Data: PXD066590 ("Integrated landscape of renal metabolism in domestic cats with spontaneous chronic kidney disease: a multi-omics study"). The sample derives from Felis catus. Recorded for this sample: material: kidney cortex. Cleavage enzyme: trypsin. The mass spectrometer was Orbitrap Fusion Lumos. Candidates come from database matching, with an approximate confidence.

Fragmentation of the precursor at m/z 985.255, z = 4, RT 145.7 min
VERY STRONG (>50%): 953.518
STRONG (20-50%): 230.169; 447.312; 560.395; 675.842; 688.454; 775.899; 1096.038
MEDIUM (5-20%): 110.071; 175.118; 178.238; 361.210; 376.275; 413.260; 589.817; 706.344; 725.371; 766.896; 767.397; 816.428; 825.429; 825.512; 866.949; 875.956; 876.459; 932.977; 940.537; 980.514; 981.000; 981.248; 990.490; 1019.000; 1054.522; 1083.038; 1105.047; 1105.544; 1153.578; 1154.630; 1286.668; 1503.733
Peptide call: [+229.1629]-MMVDK[+229.1629]DGDVTVTNDGATILSMMDVDHQIAK[+229.1629]
Confidence: 99%
Modifications: a TMT 6/10/11-plex tag on the N-terminus, a TMT 6/10/11-plex tag on K5 and a TMT 6/10/11-plex tag on K30 | Formula: C158[13C]12H284N39[15N]3O55S4 | Monoisotopic mass: 3936.9914 Da | Intensity explained: 80% | Bond coverage: 21 of 29 | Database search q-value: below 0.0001 | From protein: T-complex protein 1 subunit epsilon (CCT5, A0ABI7YZ56) | Residues: 60-89 | Species: Felis catus
Ion assignments: immonium H at 110.071 | cleaved tag at 230.169 | b1 at 361.210 | y1 at 376.275 | y5++ at 413.260 | y2 at 447.312 | y3 at 560.395 | b6++ at 589.817 | b8++ at 675.842 | y4 at 688.454 | b4 at 706.344 | b9++ at 725.371 | b10-H2O++ at 766.896 | b10-H2O++ M+1 at 767.397 | b10++ at 775.899 | b11-H2O++ at 816.428 | b11++ at 825.429 | y5 at 825.512 | b12-H2O++ at 866.949 | b12++ at 875.956 | b12++ M+1 at 876.459 | b13++ at 932.977 | y6 at 940.537 | p-NH3++++ at 981.000 | p-NH3++++ M+1 at 981.248 | b14++ at 990.490 | b15++ at 1019.000 | b16++ at 1054.522 | b17-H2O++ at 1096.038 | b17++ at 1105.047 | b17++ M+1 at 1105.544 | y8 at 1154.630 | y11 at 1503.733